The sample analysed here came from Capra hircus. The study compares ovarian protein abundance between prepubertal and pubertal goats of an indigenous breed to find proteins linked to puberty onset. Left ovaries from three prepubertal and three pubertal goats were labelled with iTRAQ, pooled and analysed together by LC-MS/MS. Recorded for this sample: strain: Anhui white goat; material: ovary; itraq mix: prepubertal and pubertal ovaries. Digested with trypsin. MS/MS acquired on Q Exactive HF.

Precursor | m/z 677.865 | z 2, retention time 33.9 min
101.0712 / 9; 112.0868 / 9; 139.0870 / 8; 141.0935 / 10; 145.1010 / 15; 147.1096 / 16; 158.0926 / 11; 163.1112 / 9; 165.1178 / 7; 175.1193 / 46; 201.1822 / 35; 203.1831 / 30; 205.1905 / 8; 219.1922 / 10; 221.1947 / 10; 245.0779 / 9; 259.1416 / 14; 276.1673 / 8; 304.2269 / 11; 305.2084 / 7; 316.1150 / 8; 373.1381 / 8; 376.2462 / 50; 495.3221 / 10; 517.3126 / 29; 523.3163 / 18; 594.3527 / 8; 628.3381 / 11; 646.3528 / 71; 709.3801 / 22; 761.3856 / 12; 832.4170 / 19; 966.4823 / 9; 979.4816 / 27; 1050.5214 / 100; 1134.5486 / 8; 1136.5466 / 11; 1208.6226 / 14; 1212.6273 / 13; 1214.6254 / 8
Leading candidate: (itraq8)-AFAN(deam)EQLTR
Confidence: 0.99
Formula: C52[13C]7H95N16[15N]O19 | Theoretical neutral mass: 1353.7195 Da | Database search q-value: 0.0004 | Precursor neutral mass: 1353.715 Da | Order not shown by the fragments: none
Fragment annotation:
m/z 646.3528: y5
m/z 376.2462: b1
m/z 175.1193: y1
m/z 517.3126: y4
m/z 979.4816: y8
m/z 709.3801: b4
m/z 832.4170: y7
m/z 523.3163: b2
m/z 259.1416: y2-NH3
m/z 761.3856: y6
m/z 158.0926: y1-NH3
m/z 628.3381: y5-H2O
m/z 495.3221: a2
m/z 245.0779: N(deam)E internal
m/z 966.4823: b6
m/z 101.0712: imm. Q
m/z 112.0868: imm. R-NH3
m/z 594.3527: b3
m/z 276.1673: y2
m/z 373.1381: N(deam)EQ internal
m/z 316.1150: AN(deam)E internal